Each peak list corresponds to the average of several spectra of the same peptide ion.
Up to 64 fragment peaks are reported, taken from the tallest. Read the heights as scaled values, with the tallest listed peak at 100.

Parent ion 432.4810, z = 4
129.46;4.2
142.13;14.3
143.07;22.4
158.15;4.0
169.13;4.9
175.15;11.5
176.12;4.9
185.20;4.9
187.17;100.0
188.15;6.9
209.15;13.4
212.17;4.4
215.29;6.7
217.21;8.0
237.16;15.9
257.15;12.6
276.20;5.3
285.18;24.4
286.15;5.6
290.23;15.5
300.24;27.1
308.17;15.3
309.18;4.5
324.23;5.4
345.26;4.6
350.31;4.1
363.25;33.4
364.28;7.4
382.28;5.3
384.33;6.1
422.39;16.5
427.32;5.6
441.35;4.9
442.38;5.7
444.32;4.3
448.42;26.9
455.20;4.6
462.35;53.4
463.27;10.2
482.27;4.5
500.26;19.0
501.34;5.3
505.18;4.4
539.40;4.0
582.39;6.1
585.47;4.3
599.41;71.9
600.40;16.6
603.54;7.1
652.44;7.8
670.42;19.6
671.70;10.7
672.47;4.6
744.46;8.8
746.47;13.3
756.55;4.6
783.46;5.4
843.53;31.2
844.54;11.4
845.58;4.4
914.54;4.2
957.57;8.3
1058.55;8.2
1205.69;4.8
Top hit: TIAVHFTNPFHVSTR
Confidence: secure, 99%
PTMs: none; Molecular formula: C79H119N23O21; Matched intensity: 61%; Bonds covered: 12 of 14
Fragment matches:
129.46;4.2 [unknown]
142.13;14.3 [unknown]
143.07;22.4 [unknown]
158.15;4.0 [y1-NH3+]
169.13;4.9 [unknown]
175.15;11.5 [y1+]
176.12;4.9 [unknown]
185.20;4.9 [unknown]
187.17;100.0 [a2+]
188.15;6.9 [unknown]
209.15;13.4 [unknown]
212.17;4.4 [unknown]
215.29;6.7 [b2+]
217.21;8.0 [unknown]
237.16;15.9 [unknown]
257.15;12.6 [unknown]
276.20;5.3 [y2+]
285.18;24.4 [unknown]
286.15;5.6 [unknown]
290.23;15.5 [unknown]
300.24;27.1 [y5++]
308.17;15.3 [unknown]
309.18;4.5 [unknown]
324.23;5.4 [unknown]
345.26;4.6 [y3-H2O+]
350.31;4.1 [unknown]
363.25;33.4 [y3+]
364.28;7.4 [y3+ M+1]
382.28;5.3 [unknown]
384.33;6.1 [unknown]
422.39;16.5 [y7++]
427.32;5.6 [unknown]
441.35;4.9 [unknown]
442.38;5.7 [unknown]
444.32;4.3 [y4-H2O+]
448.42;26.9 [y11+++]
455.20;4.6 [unknown]
462.35;53.4 [y4+]
463.27;10.2 [y4+ M+1]
482.27;4.5 [unknown]
500.26;19.0 [unknown]
501.34;5.3 [unknown]
505.18;4.4 [unknown]
539.40;4.0 [unknown]
582.39;6.1 [y5-NH3+]
585.47;4.3 [unknown]
599.41;71.9 [y5+]
600.40;16.6 [y5+ M+1]
603.54;7.1 [y10++]
652.44;7.8 [unknown]
670.42;19.6 [unknown]
671.70;10.7 [y11++]
672.47;4.6 [unknown]
744.46;8.8 [unknown]
746.47;13.3 [y6+]
756.55;4.6 [unknown]
783.46;5.4 [unknown]
843.53;31.2 [y7+]
844.54;11.4 [y7+ M+1]
845.58;4.4 [unknown]
914.54;4.2 [unknown]
957.57;8.3 [y8+]
1058.55;8.2 [y9+]
1205.69;4.8 [y10+]

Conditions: The sample originates from Zea mays. Dissociation method: HCD. Expect fragment mass errors of up to 0.5 m/z.